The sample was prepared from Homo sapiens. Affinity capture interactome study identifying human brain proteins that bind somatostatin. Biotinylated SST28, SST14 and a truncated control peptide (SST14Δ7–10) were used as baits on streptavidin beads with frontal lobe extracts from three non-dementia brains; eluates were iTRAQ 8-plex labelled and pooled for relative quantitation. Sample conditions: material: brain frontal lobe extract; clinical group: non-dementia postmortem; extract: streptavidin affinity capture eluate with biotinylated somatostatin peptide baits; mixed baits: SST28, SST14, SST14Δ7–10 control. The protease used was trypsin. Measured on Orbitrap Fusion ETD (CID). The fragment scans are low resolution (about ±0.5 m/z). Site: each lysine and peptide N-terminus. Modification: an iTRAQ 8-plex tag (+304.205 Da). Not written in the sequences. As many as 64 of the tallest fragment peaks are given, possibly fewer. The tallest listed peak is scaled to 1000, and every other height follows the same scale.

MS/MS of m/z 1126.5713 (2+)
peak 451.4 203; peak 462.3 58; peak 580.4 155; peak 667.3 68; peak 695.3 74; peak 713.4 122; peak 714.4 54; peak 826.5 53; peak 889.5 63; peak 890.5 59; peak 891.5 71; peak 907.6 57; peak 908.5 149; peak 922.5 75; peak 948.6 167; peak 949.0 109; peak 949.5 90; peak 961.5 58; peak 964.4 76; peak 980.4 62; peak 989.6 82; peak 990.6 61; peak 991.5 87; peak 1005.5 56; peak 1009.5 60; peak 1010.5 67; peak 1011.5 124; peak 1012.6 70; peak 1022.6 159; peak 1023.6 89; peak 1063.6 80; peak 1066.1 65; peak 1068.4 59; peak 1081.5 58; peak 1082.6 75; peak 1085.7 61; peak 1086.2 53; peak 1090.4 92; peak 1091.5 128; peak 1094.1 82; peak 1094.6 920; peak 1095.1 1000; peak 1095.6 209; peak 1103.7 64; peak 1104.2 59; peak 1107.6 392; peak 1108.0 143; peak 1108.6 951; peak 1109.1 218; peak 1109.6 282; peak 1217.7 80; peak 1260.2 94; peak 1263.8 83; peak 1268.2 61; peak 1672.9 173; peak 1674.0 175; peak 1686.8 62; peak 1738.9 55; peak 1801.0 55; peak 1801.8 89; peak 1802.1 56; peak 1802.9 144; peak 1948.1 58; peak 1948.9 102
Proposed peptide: M[+15.9949]GAPESGLAEYLFDK
Match probability: 90%
Molecular formula: C87[13C]14H158N22[15N]2O31S; Monoisotopic mass: 2251.1656 Da; Precursor mass error: -16.7 ppm; Matched intensity: 18%; Backbone bonds with an ion: 8 of 14; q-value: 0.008; Order taken from the database: G2-A3, P4-L8, A9-E10
Peak annotations: 451.4 = y1 | 580.4 = b3 | 695.3 = y3-H2O | 713.4 = y3 | 714.4 = y3 iso1 | 826.5 = y4 | 922.5 = a7 | 989.6 = y5 | 990.6 = y5 iso1 | 1063.6 = b8 | 1263.8 = b10 | 1672.9 = y12 | 1674.0 = y12 iso1 | 1686.8 = b13 | 1801.0 = y14 | 1801.8 = b14